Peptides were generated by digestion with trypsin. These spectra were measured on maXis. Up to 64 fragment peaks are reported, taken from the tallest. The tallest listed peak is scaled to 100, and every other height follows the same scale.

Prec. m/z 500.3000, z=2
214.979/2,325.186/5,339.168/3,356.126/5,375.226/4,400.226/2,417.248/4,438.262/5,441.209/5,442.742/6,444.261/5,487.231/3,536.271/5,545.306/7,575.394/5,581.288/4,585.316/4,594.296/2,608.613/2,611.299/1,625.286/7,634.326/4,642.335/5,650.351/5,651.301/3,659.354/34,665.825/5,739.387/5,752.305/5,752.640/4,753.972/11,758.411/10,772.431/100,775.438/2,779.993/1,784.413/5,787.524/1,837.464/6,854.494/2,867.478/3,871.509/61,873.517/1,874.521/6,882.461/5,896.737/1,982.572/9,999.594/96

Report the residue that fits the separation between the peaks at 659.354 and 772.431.
Gap of 113.077 observed, consistent with residue mass 113.084 for leucine or isoleucine (L/I).

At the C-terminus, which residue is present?
It is arginine (R).

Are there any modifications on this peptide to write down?
Nope.

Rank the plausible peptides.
{"KVLNQELR": "confident"}

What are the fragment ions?
400.226 is y3-NH3 | 417.248 is y3 | 545.306 is y4 | 642.335 is y5-NH3 | 659.354 is y5 | 772.431 is y6 | 854.494 is y7-NH3 | 871.509 is y7 | 999.594 is prec

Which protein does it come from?
Apolipoprotein D (APOD, P05090), residues 75 to 82.

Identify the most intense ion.
The peak at m/z 772.431 belongs to y6, i.e. the last 6 residues (LNQELR), charge 1+.

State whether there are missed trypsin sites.
Yes, 1; the enzyme did not cut after K1.